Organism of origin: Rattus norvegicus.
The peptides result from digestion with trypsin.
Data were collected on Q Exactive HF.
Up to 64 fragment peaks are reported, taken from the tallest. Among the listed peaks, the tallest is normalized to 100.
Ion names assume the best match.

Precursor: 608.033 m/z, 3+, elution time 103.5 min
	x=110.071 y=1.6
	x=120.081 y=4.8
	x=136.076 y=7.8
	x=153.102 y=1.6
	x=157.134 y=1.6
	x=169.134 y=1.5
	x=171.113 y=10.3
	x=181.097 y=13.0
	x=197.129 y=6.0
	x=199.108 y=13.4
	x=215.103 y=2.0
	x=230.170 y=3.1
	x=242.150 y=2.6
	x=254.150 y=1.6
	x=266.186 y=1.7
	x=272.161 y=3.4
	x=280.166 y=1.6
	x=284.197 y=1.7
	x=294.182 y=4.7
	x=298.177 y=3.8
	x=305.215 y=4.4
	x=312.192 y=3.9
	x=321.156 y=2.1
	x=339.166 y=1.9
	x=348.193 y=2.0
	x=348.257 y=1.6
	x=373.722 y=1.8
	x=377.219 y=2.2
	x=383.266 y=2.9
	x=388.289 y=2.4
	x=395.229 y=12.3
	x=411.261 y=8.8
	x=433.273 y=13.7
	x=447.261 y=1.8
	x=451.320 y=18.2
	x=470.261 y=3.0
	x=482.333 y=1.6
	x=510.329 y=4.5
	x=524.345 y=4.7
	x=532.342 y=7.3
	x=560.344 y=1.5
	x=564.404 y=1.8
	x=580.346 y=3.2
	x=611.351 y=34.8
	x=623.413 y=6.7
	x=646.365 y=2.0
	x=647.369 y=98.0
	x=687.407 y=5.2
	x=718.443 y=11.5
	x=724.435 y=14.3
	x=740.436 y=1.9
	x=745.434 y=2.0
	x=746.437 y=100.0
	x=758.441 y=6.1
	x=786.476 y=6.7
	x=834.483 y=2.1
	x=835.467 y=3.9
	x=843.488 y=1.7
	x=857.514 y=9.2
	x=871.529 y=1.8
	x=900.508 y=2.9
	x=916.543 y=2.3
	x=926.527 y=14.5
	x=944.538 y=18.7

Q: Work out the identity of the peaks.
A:
451.320,y1 +K(+304.21)
611.351,y2 +C(+57.02)
724.435,y3 +I
197.129,b2 +VP
298.177,b3 +T
411.261,b4 +L
510.329,b5 +V
623.413,b6 +L
786.476,b7 +Y
857.514,b8 +A
834.483,y4-H2O
835.467,y4-NH3
280.166,b3-H2O
169.134,a2
383.266,a4
482.333,a5
294.182,internal PTL-H2O
312.192,internal PTL
348.193,internal LYA
447.261,internal VLYA
524.345,internal PTLVL
687.407,internal PTLVLY
136.076,imm. Y
305.215,tag ion

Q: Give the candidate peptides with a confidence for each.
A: VPTLVLYALQIC(+57.02)K(+304.21)
Certainty: 99%
Also possible: none in contention

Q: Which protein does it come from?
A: Protein-tyrosine kinase 2-beta (Ptk2b, P70600), residues 523 to 535.

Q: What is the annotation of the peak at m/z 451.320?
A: That's y1 at m/z 451.320, in other words the last residue (K), charge 1+.

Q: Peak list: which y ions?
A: y1, y2 and y3.